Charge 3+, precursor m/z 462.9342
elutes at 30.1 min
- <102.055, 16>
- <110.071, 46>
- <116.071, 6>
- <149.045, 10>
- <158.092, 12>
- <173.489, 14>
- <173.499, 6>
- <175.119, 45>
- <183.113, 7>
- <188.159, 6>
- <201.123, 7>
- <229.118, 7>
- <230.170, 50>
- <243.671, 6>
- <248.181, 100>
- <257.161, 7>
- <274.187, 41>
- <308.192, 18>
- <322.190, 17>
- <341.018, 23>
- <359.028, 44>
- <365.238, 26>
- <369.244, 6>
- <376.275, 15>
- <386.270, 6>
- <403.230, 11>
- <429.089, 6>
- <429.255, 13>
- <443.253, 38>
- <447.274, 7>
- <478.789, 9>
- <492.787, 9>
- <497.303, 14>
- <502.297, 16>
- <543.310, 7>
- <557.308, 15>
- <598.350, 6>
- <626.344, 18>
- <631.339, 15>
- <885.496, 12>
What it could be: {"[+229.1629]-RQELEVEVR": "99%"}
Modifications: a TMT 6/10/11-plex tag on the N-terminus
Calculated mass: 1385.7830 Da
Intensity explained: 47%
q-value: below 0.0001
Residues whose order the peaks leave open: Q2-E3
Annotation: y_1 (175.12) | y_2 (274.19) | y_3 (403.23) | y_4 (502.30) | y_5 (631.34) | b_1 (386.27) | b_3^2 (322.19) | b_5 (885.50) | b_5^2 (443.25) | b_6^2 (492.79) | b_7^2 (557.31) | y_1-NH3 (158.09) | y_2-NH3 (257.16) | b_2-NH3 (497.30) | b_3-NH3 (626.34) | imm(E) (102.06) | whole tag (230.17)

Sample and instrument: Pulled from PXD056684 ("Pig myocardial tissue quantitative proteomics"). The analysed material came from Sus scrofa domesticus. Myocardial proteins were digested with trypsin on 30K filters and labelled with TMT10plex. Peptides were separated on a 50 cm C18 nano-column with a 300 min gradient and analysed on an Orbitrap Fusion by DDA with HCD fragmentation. The sample: strain: Large White; material: myocardial tissue. Cleaved with trypsin. Instrument = Orbitrap Fusion; fragmentation = HCD.